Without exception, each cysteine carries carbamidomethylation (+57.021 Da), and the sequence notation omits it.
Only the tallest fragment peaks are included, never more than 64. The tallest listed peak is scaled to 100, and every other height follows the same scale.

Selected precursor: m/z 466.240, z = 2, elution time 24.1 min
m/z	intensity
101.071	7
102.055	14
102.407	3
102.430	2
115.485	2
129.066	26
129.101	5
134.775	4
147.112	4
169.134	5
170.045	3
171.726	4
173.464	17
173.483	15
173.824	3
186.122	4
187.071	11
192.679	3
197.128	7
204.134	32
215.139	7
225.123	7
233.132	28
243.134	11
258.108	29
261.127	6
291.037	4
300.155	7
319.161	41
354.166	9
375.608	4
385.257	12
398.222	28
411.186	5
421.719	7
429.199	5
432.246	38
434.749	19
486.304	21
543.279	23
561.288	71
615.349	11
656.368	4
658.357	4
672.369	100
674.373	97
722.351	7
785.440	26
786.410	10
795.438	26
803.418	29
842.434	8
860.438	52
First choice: AGELEIDGK
Confidence in the match: 99%
PTMs: none
Calculated monoisotopic mass: 930.4658 Da
Share of listed intensity explained: 58%
Bonds covered: 8 of 8
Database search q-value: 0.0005
Taxon: Schizosaccharomyces japonicus
Measured neutral mass: 930.465 Da
Marked peaks:
- a2, 101.07
- immonium E, 102.06
- b2, 129.07
- y1-H2O, 129.10
- y1, 147.11
- y2-H2O, 186.12
- internal GE, 187.07
- y2, 204.13
- internal EL-CO, 215.14
- internal EL-H2O, 225.12
- internal EL, 243.13
- b3, 258.11
- internal GEL, 300.16
- y3, 319.16
- y8-H2O^2, 421.72
- internal GELE, 429.20
- y4, 432.25
- y5-H2O, 543.28
- y5, 561.29
- y6-H2O, 656.37
- y6, 674.37
- y7, 803.42
- y8-H2O, 842.43
- y8, 860.44

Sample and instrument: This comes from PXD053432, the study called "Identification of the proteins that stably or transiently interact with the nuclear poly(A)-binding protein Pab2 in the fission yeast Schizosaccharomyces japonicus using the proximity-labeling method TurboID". The sample material stems from Schizosaccharomyces japonicus. Conditions of this sample: material: vegetative cells; genotype: parental strain (untagged); treatment: no bait (parental control); extract: streptavidin enrichment of biotinylated proteins. Proteins were subjected to digestion with trypsin. Instrument: Orbitrap Fusion (fragmentation by HCD).